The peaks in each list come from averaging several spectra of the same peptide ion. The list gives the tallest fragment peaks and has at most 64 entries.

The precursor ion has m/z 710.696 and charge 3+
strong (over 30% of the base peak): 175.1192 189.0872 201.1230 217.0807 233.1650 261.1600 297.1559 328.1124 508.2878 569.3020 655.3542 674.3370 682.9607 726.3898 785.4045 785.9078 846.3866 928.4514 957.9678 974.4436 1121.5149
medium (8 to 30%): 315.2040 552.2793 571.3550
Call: LSAGSPGAALALFQGDNWQAR
Conf.: 90%
Also possible: -
Mods: none; Calculated monoisotopic mass: 2129.0654 Da; Intensity explained: 35%; Backbone bonds with an ion: 6 of 20; Protein: DNA polymerase III subunit delta' (holB, P28631); Location: 193-213; Protein's organism: Escherichia coli; Residues the ladder does not order: L1-S2, A3-L12, G15-D16, N17-A20
Ion assignments:
175.1192 → y_1
201.1230 → b_2
297.1559 → PGAA internal
552.2793 → b_7-H2O
674.3370 → y_5
846.3866 → y_7
974.4436 → y_8
1121.5149 → y_9

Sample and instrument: Sample origin: Escherichia coli. Precursor fragmentation: HCD.